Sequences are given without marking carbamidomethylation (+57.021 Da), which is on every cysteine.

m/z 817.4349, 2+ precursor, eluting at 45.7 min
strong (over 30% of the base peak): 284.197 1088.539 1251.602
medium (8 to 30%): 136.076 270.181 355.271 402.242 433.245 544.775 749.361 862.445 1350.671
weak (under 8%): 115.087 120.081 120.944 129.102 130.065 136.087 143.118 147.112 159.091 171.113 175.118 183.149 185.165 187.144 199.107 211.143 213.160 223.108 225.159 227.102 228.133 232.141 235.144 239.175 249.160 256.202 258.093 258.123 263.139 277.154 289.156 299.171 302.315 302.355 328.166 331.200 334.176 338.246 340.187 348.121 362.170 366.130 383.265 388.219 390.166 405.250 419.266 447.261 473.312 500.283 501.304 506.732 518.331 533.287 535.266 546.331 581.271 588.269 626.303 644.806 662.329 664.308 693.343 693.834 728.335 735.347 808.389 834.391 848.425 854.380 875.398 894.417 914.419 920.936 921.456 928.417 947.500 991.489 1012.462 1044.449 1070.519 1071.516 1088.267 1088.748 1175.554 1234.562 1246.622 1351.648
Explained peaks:
y1	175.118
y3	402.242
y4	533.287
y5	662.329
y6	749.361
y7	862.445
y8	991.489
y9	1088.539
y9^2+	544.775
y10	1251.602
y10^2+	626.303
y11	1350.671
b2	171.113
b3	284.197
b4	383.265
b5	546.331
y9-NH3	1071.516
a2	143.118
a3	256.202
a4	355.271
a5	518.331
int IV-CO	185.165
int PE-CO	199.107
int IV	213.160
int PE	227.102
int QV	228.133
int VY-CO	235.144
int VY	263.139
int GIV	270.181
int PEI	340.187
int SEM	348.121
int YPE	390.166
int GIVY	433.245
imm. Y	136.076
Peptide: LGIVYPEISEMQVR, 99%
Formula: C73H120N18O22S
Share of listed intensity explained: 67%
Bond coverage: 11 of 13
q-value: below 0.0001
Source protein: Pyruvate, phosphate dikinase (QR46_0698, A0A132NZX6)
Position in protein: 678-691
Organism: Giardia duodenalis
Observed mass: 1632.855 Da
Stretches of unproven order: L1-G2, Q12-V13
Looks chimeric with: YSDMLNAANSHADLVIAESAAMR/3 at m/z 817.38, with b3 366.130, y5 535.266, y6 664.308, y7 735.347, y8 848.425, y9 947.500

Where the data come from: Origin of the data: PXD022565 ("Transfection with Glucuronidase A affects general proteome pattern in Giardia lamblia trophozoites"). Species: Giardia duodenalis assemblage B. Recorded for this sample: strain: WBC6; material: trophozoites; genotype: wild type (untransfected); medium: modified TYI-S-33. Digestion: trypsin. Run on Q Exactive HF, fragmented with HCD.